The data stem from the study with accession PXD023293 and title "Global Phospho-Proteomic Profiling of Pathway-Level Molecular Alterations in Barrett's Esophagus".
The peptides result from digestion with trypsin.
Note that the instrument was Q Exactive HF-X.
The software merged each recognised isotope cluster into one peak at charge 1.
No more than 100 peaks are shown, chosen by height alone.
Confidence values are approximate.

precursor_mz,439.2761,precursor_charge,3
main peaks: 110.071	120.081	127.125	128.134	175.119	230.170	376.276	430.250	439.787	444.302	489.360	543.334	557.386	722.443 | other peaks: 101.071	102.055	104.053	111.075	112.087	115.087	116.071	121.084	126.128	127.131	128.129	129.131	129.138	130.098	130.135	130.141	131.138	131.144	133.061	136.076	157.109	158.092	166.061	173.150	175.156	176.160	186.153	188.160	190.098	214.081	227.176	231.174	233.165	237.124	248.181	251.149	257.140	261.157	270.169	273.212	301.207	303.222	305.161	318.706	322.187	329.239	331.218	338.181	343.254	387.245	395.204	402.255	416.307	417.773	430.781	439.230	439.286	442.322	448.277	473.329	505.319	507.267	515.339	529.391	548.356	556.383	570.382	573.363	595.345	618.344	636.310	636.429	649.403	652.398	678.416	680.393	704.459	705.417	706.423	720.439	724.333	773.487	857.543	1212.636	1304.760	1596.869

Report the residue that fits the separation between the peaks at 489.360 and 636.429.
Subtraction gives 147.069, which matches the residue mass of phenylalanine (F) (147.068).

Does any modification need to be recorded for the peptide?
Yes; a TMT 6/10/11-plex tag on the N-terminus and a TMT 6/10/11-plex tag on K7.

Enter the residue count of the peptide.
Its length is 7 residues.

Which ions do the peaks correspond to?
mz,ion
102.06,imm. E
110.07,imm. H
111.08,imm. H isotope
120.08,imm. F
121.08,imm. F isotope
126.13,tag reporter
127.13,tag reporter
127.13,tag reporter
128.13,tag reporter
128.13,tag reporter
129.13,tag reporter
129.14,tag reporter
130.14,tag reporter
130.14,tag reporter
131.14,tag reporter
131.14,tag reporter
230.17,tag ion
231.17,tag ion isotope
251.15,int IH
273.21,a1
301.21,b1
376.28,y1
387.25,y4++
402.26,a2
430.25,b2
489.36,y2
515.34,a3
543.33,b3
636.43,y3
652.40,a4
680.39,b4
773.49,y4

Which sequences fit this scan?
#1 [TMT6plex]-AEIHFLK[TMT6plex], 99%

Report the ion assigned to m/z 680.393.
The identity of the m/z 680.393 peak is b4: the first 4 residues (AEIH), charge 1+.

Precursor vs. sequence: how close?
The error is -0.1 ppm relative to the theoretical m/z of 439.2761.

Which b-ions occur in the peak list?
b1, b2, b3 and b4.

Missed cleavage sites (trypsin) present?
It has none.